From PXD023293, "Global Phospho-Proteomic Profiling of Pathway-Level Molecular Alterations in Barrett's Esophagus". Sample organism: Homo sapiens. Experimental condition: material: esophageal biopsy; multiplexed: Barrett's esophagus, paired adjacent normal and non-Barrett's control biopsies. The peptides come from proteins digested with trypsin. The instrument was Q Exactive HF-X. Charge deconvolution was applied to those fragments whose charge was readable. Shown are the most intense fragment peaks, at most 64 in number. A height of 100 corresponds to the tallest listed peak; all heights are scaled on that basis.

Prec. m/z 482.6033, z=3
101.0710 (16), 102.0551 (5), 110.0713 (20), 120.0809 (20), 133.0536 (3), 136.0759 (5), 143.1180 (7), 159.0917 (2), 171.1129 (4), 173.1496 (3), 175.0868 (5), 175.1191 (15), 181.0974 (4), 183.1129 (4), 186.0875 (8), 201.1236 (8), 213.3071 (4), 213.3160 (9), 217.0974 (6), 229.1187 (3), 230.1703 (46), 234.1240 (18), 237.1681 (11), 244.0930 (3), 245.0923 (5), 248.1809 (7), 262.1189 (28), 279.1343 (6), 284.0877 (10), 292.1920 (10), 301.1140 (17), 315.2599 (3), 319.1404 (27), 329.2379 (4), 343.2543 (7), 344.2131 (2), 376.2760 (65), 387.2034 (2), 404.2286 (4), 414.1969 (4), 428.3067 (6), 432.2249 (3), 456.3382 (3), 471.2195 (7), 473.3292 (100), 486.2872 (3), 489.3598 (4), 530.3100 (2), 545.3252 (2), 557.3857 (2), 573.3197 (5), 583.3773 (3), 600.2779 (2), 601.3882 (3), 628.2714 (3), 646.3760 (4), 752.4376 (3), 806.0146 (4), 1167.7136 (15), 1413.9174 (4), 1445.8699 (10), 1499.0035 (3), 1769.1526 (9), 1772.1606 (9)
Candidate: NFGIGQDIQPK[TMT6plex]
Estimated confidence: 99%
Explained intensity: 63%; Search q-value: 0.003; Measured neutral mass: 1444.788 Da
Peaks accounted for:
101.0710 16 immonium Q
102.0551 5 unknown
110.0713 20 unknown
120.0809 20 immonium F
133.0536 3 unknown
136.0759 5 unknown
143.1180 7 internal GI-CO
159.0917 2 unknown
171.1129 4 internal GI
173.1496 3 unknown
175.0868 5 unknown
175.1191 15 unknown
181.0974 4 unknown
183.1129 4 unknown
186.0875 8 internal GQ
201.1236 8 internal DI-CO
213.3071 4 unknown
213.3160 9 unknown
217.0974 6 unknown
229.1187 3 internal DI
230.1703 46 whole tag
234.1240 18 a2
237.1681 11 y2++
244.0930 3 internal QD
245.0923 5 b2-NH3
248.1809 7 unknown
262.1189 28 b2
279.1343 6 unknown
284.0877 10 unknown
292.1920 10 unknown
301.1140 17 internal GQD
315.2599 3 unknown
319.1404 27 b3
329.2379 4 unknown
343.2543 7 unknown
344.2131 2 unknown
376.2760 65 y1
387.2034 2 unknown
404.2286 4 a4
414.1969 4 internal IGQD
428.3067 6 unknown
432.2249 3 b4
456.3382 3 unknown
471.2195 7 unknown
473.3292 100 y2
486.2872 3 unknown
489.3598 4 unknown
530.3100 2 unknown
545.3252 2 unknown
557.3857 2 unknown
573.3197 5 unknown
583.3773 3 y3-H2O
600.2779 2 b6-NH3
601.3882 3 y3
628.2714 3 unknown
646.3760 4 unknown
752.4376 3 unknown
806.0146 4 unknown
1167.7136 15 unknown
1413.9174 4 unknown
1445.8699 10 unknown
1499.0035 3 unknown
1769.1526 9 unknown
1772.1606 9 unknown